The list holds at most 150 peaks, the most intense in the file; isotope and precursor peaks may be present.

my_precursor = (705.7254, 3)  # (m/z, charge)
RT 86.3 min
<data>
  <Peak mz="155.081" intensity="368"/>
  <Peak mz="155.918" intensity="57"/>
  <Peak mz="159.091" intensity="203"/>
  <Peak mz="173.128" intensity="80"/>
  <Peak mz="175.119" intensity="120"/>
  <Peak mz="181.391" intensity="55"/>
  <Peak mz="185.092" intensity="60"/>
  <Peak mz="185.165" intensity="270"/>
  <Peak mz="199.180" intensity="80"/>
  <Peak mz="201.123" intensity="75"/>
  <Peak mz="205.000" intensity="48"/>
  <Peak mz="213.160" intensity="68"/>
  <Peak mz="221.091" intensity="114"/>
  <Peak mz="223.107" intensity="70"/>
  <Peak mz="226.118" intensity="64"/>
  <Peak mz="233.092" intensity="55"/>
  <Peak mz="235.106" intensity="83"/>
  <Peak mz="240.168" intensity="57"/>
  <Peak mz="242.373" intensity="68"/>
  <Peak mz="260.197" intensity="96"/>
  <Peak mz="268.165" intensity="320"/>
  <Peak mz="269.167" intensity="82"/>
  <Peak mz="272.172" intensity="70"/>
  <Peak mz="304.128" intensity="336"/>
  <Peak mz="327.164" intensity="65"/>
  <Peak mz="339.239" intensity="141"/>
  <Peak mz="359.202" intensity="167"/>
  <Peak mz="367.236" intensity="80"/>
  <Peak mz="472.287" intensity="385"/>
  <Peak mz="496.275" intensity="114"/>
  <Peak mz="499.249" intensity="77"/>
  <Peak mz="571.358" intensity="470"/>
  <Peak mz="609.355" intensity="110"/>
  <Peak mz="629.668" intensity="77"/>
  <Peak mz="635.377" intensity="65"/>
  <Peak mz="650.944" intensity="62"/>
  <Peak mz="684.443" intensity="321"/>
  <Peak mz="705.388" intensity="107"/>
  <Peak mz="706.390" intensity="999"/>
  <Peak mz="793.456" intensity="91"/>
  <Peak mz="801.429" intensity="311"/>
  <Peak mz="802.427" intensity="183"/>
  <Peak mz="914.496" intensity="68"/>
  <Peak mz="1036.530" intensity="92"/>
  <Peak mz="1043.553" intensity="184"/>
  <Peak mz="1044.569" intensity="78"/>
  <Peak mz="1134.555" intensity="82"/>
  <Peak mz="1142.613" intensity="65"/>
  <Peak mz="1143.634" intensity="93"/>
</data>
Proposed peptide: YGASLLHTYAGPSLLVLSPR (prob. 0.90)
PTMs: none
Precursor mass error: +0.9 ppm
Explained intensity: 24%
Taxon: Bos taurus
Neutral mass: 2114.154 Da
Order not shown by the fragments: Y1-G2, A3-G11, P12-L14
Fragment annotation: 175.119: y1, 221.091: b2, 226.118: AGP internal, 272.172: y2, 359.202: y3, 472.287: y4, 571.358: y5, 684.443: y6, 1134.555: b11
Apparently also in the isolation window: PGIVELPSLEDLK/2 at m/z 705.40, with 155.081: b2, 260.197: y2, 268.165: b3, 367.236: b4, 496.275: b5, 801.429: y7

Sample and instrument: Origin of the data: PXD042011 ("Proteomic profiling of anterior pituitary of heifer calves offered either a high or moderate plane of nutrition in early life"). This one is from Bos taurus. The sample: material: anterior pituitary; time: 21 weeks of age. The proteins were cleaved with trypsin. Instrument used: Q Exactive HF. Fragmentation used: HCD.